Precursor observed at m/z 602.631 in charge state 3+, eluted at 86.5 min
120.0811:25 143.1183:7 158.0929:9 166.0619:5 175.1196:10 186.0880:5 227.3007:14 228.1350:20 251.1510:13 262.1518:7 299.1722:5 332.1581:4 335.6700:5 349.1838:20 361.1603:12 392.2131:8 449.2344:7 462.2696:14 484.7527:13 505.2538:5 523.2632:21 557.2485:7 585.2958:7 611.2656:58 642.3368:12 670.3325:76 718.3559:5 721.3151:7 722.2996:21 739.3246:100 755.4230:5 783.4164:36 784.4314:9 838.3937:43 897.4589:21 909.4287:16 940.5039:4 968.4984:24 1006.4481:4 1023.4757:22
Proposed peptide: IHGGSAFLNAVQC[Methylthio]ISSR (almost certain)
Elemental formula: C76H124N24O23S2
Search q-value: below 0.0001
Precursor neutral mass: 1804.871 Da
Order not shown by the fragments: I1-H2, G3-A6
Fragment assignments:
F immonium	120.0811
y1-NH3	158.0929
y1	175.1196
int NA	186.0880
int LN	228.1350
b2	251.1510
y2	262.1518
int LNA	299.1722
y3-NH3	332.1581
b7(2+)	335.6700
y3	349.1838
y6-H2O(2+)	361.1603
b8(2+)	392.2131
b9(2+)	449.2344
y4	462.2696
b10(2+)	484.7527
b6-H2O	505.2538
b6	523.2632
y5	611.2656
a7	642.3368
b7	670.3325
y6-H2O	721.3151
y6-NH3	722.2996
y6	739.3246
a8	755.4230
b8	783.4164
y7	838.3937
b9	897.4589
y8	909.4287
a10	940.5039
b10	968.4984
y9-NH3	1006.4481
y9	1023.4757

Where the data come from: The analysed material came from Arabidopsis thaliana. The sample: strain: Col-0; material: seedlings, 7-day-old; extract: streptavidin pull-down of biotinylated proteins, on-bead trypsin digest. Digestion protease: trypsin. Spectra were recorded on Orbitrap Exploris 480 using HCD fragmentation.